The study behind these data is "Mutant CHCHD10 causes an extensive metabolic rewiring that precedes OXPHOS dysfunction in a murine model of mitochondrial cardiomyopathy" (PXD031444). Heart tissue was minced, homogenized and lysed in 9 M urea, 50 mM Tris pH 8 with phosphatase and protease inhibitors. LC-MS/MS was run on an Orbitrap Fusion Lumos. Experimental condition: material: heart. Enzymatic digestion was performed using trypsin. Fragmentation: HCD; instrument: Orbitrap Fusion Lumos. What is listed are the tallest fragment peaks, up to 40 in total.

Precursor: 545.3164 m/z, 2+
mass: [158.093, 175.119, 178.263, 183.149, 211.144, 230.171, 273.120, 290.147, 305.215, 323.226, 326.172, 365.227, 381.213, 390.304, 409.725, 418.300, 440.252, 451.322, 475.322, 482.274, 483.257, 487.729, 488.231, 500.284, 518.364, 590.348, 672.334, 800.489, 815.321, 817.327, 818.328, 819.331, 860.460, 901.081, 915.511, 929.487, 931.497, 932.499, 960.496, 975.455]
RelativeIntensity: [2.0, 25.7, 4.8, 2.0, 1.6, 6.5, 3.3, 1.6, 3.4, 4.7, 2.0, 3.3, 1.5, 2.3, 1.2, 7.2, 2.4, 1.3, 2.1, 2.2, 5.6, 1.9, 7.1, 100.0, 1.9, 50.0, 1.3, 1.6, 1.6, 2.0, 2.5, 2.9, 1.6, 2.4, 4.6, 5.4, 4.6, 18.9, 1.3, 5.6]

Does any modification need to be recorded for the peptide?
The answer is yes: a TMTpro tag on the N-terminus.

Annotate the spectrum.
y1 +R: 175.119
y2 +D: 290.147
y4 +PL: 500.284
y6 +GD: 672.334
b1 +[TMTpro]-I: 418.300
b2 +G: 475.322
b3 +D: 590.348
b5 +PL: 800.489
b6 +D: 915.511
y1-NH3: 158.093
y2-NH3: 273.120
y4-H2O: 482.274
y4-NH3: 483.257
a1: 390.304
int PL-CO: 183.149
int PL: 211.144
int DPL: 326.172
whole tag: 305.215

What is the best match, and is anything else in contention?
1) [TMTpro]-IGDPLDR: 0.98

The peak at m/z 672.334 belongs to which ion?
m/z 672.334 is due to y6, that is, the last 6 residues (GDPLDR), charge 1+.

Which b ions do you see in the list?
b1, b2, b3, b5 and b6.